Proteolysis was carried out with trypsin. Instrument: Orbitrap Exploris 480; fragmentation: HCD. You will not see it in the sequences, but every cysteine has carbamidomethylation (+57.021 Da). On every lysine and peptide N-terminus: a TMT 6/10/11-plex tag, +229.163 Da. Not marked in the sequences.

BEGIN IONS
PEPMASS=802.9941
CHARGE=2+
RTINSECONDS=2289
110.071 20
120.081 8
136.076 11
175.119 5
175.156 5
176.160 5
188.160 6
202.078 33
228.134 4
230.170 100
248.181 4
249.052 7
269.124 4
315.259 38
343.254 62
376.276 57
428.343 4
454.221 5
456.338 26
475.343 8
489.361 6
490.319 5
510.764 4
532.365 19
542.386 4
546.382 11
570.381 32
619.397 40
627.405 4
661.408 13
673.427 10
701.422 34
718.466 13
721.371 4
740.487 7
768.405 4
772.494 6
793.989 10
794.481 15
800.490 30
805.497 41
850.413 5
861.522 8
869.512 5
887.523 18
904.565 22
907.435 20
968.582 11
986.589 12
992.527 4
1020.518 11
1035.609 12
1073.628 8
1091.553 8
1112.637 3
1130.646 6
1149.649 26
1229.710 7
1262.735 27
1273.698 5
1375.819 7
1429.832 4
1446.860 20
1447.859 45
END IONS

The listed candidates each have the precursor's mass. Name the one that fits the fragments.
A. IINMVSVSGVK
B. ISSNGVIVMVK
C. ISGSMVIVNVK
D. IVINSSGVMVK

A; IINMVSVSGVK. Number of matched b and y ions: 20 for A, 6 for B, 6 for C and 6 for D.

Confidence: 99%
Fragment ions:
- 376.276: y1
- 475.343: y2
- 532.365: y3
- 619.397: y4
- 718.466: y5
- 805.497: y6
- 904.565: y7
- 1035.609: y8
- 1149.649: y9
- 1262.735: y10
- 343.254: b1
- 456.338: b2
- 570.381: b3
- 701.422: b4
- 800.490: b5
- 887.523: b6
- 986.589: b7
- 1073.628: b8
- 1130.646: b9
- 1229.710: b10
- 869.512: b6-18
- 968.582: b7-18
- 1112.637: b9-18
- 315.259: a1
- 428.343: a2
- 542.386: a3
- 673.427: a4
- 772.494: a5
- 793.989: precursor-18^2+
- 794.481: precursor-17^2+
- 228.134: int. IN
- 230.170: cleaved tag